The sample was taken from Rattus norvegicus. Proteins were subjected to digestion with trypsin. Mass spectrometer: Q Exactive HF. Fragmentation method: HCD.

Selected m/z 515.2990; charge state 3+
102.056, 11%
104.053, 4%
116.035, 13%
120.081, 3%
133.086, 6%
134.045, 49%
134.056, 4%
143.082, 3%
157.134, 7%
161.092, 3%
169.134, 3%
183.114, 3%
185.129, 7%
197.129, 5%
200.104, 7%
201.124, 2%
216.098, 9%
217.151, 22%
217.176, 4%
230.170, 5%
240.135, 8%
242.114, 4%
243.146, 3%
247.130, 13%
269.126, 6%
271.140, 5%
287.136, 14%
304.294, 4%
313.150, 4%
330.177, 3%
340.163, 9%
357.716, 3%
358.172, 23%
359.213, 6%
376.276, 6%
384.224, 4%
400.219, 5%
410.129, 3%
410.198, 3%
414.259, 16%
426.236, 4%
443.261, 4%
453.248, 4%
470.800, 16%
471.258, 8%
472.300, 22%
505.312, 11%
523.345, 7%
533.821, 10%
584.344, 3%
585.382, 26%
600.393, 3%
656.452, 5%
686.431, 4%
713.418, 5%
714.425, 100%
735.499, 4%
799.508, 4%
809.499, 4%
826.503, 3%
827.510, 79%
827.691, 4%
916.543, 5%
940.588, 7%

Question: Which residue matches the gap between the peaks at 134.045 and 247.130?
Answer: The gap equals 113.085 and corresponds to leucine or isoleucine (L/I), which has a residue mass of 113.084.

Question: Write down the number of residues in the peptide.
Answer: 13 residues in total.

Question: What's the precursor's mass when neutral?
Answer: Evaluating 3 × (m/z − 1.00728) gives 1542.875 Da.

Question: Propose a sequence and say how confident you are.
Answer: (tmt)-ELIEIISGAAALD
Certainty: 99%

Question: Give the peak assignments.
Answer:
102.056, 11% E immonium
104.053, 4% ?
116.035, 13% y1-H2O
120.081, 3% ?
133.086, 6% ?
134.045, 49% y1
134.056, 4% ?
143.082, 3% internal AA
157.134, 7% internal AL-CO
161.092, 3% ?
169.134, 3% ?
183.114, 3% internal IS-H2O
185.129, 7% internal AL
197.129, 5% ?
200.104, 7% internal GAA
201.124, 2% internal IS
216.098, 9% internal SGA
217.151, 22% ?
217.176, 4% ?
230.170, 5% whole tag
240.135, 8% ?
242.114, 4% ?
243.146, 3% ?
247.130, 13% y2
269.126, 6% ?
271.140, 5% internal GAAA
287.136, 14% internal SGAA
304.294, 4% ?
313.150, 4% ?
330.177, 3% ?
340.163, 9% ?
357.716, 3% ?
358.172, 23% ?
359.213, 6% b1
376.276, 6% ?
384.224, 4% ?
400.219, 5% ?
410.129, 3% ?
410.198, 3% ?
414.259, 16% ?
426.236, 4% ?
443.261, 4% ?
453.248, 4% ?
470.800, 16% ?
471.258, 8% ?
472.300, 22% b2
505.312, 11% ?
523.345, 7% ?
533.821, 10% ?
584.344, 3% ?
585.382, 26% b3
600.393, 3% ?
656.452, 5% ?
686.431, 4% a4
713.418, 5% ?
714.425, 100% b4
735.499, 4% ?
799.508, 4% ?
809.499, 4% b5-H2O
826.503, 3% ?
827.510, 79% b5
827.691, 4% ?
916.543, 5% ?
940.588, 7% b6

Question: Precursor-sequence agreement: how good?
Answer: By calculation the m/z is 515.2975, which means an error of +2.8 ppm.

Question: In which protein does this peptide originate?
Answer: ATP synthase F(1) complex subunit gamma, mitochondrial (Atp5f1c, P35435), residues 261 to 273.

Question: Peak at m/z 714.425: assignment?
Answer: The signal at m/z 714.425 corresponds to b4, namely the first 4 residues (ELIE), charge 1+.

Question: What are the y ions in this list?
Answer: y1 and y2.